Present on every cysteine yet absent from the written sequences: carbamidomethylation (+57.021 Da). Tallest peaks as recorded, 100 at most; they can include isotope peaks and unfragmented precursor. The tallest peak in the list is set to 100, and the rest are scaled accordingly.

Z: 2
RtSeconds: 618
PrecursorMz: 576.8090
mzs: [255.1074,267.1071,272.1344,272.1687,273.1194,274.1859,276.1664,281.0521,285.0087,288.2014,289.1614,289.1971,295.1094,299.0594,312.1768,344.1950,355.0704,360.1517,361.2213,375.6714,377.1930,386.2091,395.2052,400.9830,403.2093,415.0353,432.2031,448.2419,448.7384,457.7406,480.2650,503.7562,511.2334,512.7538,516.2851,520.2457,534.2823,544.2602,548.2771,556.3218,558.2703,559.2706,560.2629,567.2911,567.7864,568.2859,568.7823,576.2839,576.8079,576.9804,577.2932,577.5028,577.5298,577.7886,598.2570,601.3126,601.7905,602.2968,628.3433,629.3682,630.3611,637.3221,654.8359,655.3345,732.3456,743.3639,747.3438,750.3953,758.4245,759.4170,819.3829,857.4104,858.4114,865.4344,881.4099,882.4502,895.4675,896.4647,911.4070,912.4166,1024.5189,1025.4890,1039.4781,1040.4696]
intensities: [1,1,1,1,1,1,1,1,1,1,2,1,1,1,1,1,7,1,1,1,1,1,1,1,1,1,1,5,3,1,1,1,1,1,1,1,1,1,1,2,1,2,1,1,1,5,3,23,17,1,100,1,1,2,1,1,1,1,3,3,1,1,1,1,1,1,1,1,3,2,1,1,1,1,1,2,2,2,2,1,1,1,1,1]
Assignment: KEHELINNR
Chance of being right: 0.99
Competing matches: none
PTMs: none | Theoretical neutral mass: 1151.6047 Da | Precursor error: -1.1 ppm | Intensity explained: 20% | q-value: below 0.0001
Labelled peaks:
y2-NH3+ 272.1344
y2+ 289.1614
b3-H2O+ 377.1930
b3+ 395.2052
y3+ 403.2093
y7++ 448.2419
y8-H2O++ 503.7562
y8++ 512.7538
y4+ 516.2851
prec-NH3++ 568.2859
prec-NH3++ iso1 568.7823
prec++ 576.8079
y5+ 629.3682
b5+ 637.3221
y6+ 758.4245
y7+ 895.4675
y7+ iso1 896.4647
y8+ 1024.5189

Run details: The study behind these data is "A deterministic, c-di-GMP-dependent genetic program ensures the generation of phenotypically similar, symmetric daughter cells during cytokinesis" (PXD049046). The sample originates from Myxococcus xanthus. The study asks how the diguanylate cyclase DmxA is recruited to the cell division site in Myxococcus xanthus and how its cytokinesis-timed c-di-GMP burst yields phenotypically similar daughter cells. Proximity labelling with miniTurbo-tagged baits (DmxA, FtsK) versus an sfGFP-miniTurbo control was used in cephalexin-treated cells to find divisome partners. Cells with biotin 100 µM and cephalexin 35 µg/ml for 4 h; RIPA lysis, streptavidin bead enrichment, on-bead trypsin digest, C18 desalting; nanoLC C18 40 min gradient, Orbitrap Exploris 480, data-dependent acquisition. Proteins were cut into peptides with trypsin. Fragmentation: HCD; instrument: Orbitrap Exploris 480.